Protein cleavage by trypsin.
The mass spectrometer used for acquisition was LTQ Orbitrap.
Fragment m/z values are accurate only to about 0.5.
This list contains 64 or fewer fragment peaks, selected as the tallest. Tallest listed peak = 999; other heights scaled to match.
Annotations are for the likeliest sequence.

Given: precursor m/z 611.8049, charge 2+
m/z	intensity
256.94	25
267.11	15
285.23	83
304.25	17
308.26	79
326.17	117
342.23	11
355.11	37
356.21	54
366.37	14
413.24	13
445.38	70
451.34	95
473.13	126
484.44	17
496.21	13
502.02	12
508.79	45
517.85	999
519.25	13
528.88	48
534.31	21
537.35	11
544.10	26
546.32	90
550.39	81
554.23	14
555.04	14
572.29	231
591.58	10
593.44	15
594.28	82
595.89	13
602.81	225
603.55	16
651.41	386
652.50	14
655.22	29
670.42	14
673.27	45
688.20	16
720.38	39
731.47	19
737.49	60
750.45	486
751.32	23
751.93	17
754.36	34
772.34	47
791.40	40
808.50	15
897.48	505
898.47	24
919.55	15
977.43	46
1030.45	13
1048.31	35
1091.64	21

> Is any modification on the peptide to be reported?
No modification to report.

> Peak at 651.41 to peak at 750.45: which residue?
With a residue mass of 99.07, valine (V) matches the gap of 99.04.

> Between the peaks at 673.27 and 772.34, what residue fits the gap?
A residue mass of 99.07, that of valine (V), matches the observed gap of 99.07.

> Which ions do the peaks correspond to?
451.34 is y3, 550.39 is y4, 651.41 is y5, 750.45 is y6, 897.48 is y7, 517.85 is y8(2+), 1091.64 is y9, 546.32 is y9(2+), 326.17 is b3, 473.13 is b4, 572.29 is b5, 673.27 is b6, 772.34 is b7, 308.26 is b3-H2O, 655.22 is b6-H2O, 754.36 is b7-H2O, 445.38 is a4, 602.81 is p-H2O(2+), 652.50 is y5 M+1, 751.32 is y6 M+1, 898.47 is y7 M+1

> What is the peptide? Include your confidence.
MGHFVTVFER
Confidence: very strong, 99%